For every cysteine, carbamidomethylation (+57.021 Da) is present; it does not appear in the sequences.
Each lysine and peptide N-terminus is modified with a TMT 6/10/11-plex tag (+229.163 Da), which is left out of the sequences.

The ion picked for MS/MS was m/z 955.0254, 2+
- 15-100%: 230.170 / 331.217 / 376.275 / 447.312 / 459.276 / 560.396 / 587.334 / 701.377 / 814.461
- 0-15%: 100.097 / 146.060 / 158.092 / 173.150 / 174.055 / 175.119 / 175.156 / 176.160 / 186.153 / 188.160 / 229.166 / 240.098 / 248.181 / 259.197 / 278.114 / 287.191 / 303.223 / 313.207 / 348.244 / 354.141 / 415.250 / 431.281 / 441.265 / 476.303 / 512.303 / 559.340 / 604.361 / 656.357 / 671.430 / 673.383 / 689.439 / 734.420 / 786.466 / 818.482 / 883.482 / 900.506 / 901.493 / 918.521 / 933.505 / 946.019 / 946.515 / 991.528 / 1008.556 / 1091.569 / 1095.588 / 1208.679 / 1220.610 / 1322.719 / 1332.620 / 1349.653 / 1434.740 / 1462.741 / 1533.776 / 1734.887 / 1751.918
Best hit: TQQNLSW[Trp->Kynurenin]EEIAK
Confidence: probable
Modifications: oxidation to kynurenine on W7; Formula: C78[13C]8H139N19[15N]2O27; Calculated monoisotopic mass: 1908.0358 Da; Error: +0.2 ppm; Explained intensity: 80%; Source protein: 2-methoxy-6-polyprenyl-1,4-benzoquinol methylase, mitochondrial (Coq5, Q9CXI0); Protein positions: 142-153; Measured neutral mass: 1908.036 Da; Order not shown by the fragments: none
Peak labels: 230.170 whole tag | 278.114 SW[Trp->Kynurenin] internal | 303.223 a1 | 331.217 b1 | 376.275 y1 | 431.281 a2 | 441.265 b2-H2O | 447.312 y2 | 459.276 b2 | 559.340 a3 | 560.396 y3 | 587.334 b3 | 671.430 y4-H2O | 673.383 a4 | 689.439 y4 | 701.377 b4 | 786.466 a5 | 814.461 b5 | 818.482 y5 | 883.482 b6-H2O | 901.493 b6 | 946.019 parent-H2O++ | 946.515 parent-NH3++ | 991.528 y6-NH3 | 1008.556 y6 | 1091.569 b7 | 1095.588 y7 | 1208.679 y8 | 1220.610 b8 | 1322.719 y9 | 1332.620 b9-NH3 | 1349.653 b9 | 1434.740 a10 | 1462.741 b10 | 1533.776 b11

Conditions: The analysed material came from Mus musculus. Sample details: strain: C57BL/6 background; material: tibialis anterior muscle; health: mixed: healthy and Duchenne muscular dystrophy models; multiplexed genotypes: wild type, mdx, mdx52 (3 mice each); fraction: IEF fraction 57. For digestion, trypsin was used. Spectra from Q Exactive, fragmentation method HCD.